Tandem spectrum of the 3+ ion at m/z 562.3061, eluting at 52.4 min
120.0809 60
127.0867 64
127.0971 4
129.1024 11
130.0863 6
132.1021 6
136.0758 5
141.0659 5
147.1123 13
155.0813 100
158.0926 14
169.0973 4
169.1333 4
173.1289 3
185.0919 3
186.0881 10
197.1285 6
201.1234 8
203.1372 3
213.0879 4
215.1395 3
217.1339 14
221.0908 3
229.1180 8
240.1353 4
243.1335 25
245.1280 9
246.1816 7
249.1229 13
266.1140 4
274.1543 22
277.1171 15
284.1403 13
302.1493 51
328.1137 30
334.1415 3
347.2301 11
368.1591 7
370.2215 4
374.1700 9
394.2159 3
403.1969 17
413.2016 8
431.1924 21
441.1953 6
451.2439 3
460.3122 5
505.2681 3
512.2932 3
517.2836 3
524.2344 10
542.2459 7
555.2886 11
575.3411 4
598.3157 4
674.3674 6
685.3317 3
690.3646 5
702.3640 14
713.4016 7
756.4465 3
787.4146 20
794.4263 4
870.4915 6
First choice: NANVRFPVPDDITVK (secure)
PTMs: none | Molecular formula: C75H121N21O23 | Matched intensity: 32% | Cleavage: one end was not made by the enzyme
Ion assignments:
120.0809 60 imm F
127.0867 64 ?
127.0971 4 ?
129.1024 11 y(1)-H2O
130.0863 6 y(1)-NH3
132.1021 6 ?
136.0758 5 ?
141.0659 5 ?
147.1123 13 y(1)
155.0813 100 ?
158.0926 14 a(2)
169.0973 4 ?
169.1333 4 ?
173.1289 3 ?
185.0919 3 ?
186.0881 10 b(2)
197.1285 6 ?
201.1234 8 ?
203.1372 3 ?
213.0879 4 ?
215.1395 3 ?
217.1339 14 ?
221.0908 3 ?
229.1180 8 ?
240.1353 4 ?
243.1335 25 ?
245.1280 9 ?
246.1816 7 y(2)
249.1229 13 ?
266.1140 4 ?
274.1543 22 ?
277.1171 15 ?
284.1403 13 ?
302.1493 51 ?
328.1137 30 internal PDD
334.1415 3 ?
347.2301 11 y(3)
368.1591 7 ?
370.2215 4 internal NVR
374.1700 9 ?
394.2159 3 y(7) 2+
403.1969 17 ?
413.2016 8 ?
431.1924 21 ?
441.1953 6 internal PDDI
451.2439 3 ?
460.3122 5 y(4)
505.2681 3 ?
512.2932 3 ?
517.2836 3 ?
524.2344 10 internal PVPDD
542.2459 7 internal PDDIT
555.2886 11 ?
575.3411 4 y(5)
598.3157 4 ?
674.3674 6 ?
685.3317 3 b(6)-NH3
690.3646 5 y(6)
702.3640 14 b(6)
713.4016 7 ?
756.4465 3 ?
787.4146 20 y(7)
794.4263 4 ?
870.4915 6 ?

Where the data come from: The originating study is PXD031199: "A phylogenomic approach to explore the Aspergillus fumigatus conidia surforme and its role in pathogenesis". Recorded for this sample: material: conidial surface peptides (trypsin shaving); medium: potato dextrose agar. Digestion of the proteins employed trypsin. Measured on Q Exactive HF.